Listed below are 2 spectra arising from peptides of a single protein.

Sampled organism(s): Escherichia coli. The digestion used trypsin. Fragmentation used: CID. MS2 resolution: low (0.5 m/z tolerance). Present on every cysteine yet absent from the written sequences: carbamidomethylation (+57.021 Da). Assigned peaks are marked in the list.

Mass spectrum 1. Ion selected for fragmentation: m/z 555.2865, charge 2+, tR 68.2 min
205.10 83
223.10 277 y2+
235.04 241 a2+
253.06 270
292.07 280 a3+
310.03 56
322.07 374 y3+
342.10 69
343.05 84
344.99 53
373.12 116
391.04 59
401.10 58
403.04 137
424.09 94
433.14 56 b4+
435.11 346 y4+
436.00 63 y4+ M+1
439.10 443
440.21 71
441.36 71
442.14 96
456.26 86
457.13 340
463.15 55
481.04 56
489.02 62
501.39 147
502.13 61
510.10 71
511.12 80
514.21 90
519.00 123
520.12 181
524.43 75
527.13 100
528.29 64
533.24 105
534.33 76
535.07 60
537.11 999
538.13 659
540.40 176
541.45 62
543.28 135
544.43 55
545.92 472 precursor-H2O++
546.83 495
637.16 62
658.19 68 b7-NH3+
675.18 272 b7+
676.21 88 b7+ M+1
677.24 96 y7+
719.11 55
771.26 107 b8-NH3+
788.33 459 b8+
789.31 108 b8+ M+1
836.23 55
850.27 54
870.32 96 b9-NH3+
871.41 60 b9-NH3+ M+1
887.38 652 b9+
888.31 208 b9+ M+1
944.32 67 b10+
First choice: YVGLNGAIVGM[Oxidation]
Probability: 99%

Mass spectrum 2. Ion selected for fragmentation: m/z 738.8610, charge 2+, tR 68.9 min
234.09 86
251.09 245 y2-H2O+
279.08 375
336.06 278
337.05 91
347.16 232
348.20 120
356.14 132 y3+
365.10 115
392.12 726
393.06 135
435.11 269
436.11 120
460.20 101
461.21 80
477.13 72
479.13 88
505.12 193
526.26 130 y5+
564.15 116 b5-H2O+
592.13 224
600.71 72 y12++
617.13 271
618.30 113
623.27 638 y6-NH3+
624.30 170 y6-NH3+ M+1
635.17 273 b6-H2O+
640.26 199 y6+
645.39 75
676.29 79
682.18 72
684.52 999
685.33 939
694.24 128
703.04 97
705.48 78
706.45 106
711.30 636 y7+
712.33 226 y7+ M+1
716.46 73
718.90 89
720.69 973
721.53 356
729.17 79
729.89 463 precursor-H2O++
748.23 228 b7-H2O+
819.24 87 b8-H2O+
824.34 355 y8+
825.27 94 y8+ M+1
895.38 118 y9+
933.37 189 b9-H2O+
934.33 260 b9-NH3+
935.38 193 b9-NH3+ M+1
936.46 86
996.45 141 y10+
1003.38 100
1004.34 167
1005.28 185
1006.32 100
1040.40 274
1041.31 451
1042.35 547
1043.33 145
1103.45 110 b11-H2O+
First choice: EFGM[Oxidation]TAIANGISLH
Probability: 99%

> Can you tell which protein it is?
Transketolase 1 (tktA, P27302).

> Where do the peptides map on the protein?
EFGMTAIANGISLH (411-424), YVGLNGAIVGM (622-632).

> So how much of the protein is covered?
Coverage by residue: 25 of 663 (4%).